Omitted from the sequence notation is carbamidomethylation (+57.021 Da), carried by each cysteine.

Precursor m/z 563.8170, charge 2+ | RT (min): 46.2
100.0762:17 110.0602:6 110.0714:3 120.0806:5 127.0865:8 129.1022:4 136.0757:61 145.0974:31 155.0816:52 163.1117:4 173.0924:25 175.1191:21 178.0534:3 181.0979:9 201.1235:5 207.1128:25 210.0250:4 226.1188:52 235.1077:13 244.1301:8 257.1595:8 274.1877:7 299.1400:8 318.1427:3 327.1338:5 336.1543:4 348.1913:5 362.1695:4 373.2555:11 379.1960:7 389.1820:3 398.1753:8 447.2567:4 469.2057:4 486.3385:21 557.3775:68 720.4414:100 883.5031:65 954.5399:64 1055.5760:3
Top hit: ATAYYALVVR
Estimated probability: 99%
Competing matches: none
Mods: none | Chemical formula: C53H83N13O14 | Monoisotopic mass: 1125.6182 Da | Error: +1.1 ppm | Matched intensity: 88% | Neutral mass: 1125.619 Da | Termini: one end was not made by the enzyme | Order taken from the database: A1-T2
Peaks accounted for:
| m/z | ion |
|---|---|
| 136.0757 | imm(Y) |
| 145.0974 | a2 |
| 155.0816 | b2-18 |
| 173.0924 | b2 |
| 175.1191 | y1 |
| 207.1128 | internal AY-28 |
| 226.1188 | b3-18 |
| 235.1077 | internal AY |
| 244.1301 | b3 |
| 257.1595 | y2-17 |
| 274.1877 | y2 |
| 299.1400 | internal YY-28 |
| 318.1427 | internal TAY-18 |
| 327.1338 | internal YY |
| 336.1543 | internal TAY |
| 348.1913 | internal YAL |
| 373.2555 | y3 |
| 389.1820 | b4-18 |
| 469.2057 | internal AYYA |
| 486.3385 | y4 |
| 557.3775 | y5 |
| 720.4414 | y6 |
| 883.5031 | y7 |
| 954.5399 | y8 |

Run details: Digestion was done with trypsin. Spectra were recorded on Q Exactive using HCD fragmentation.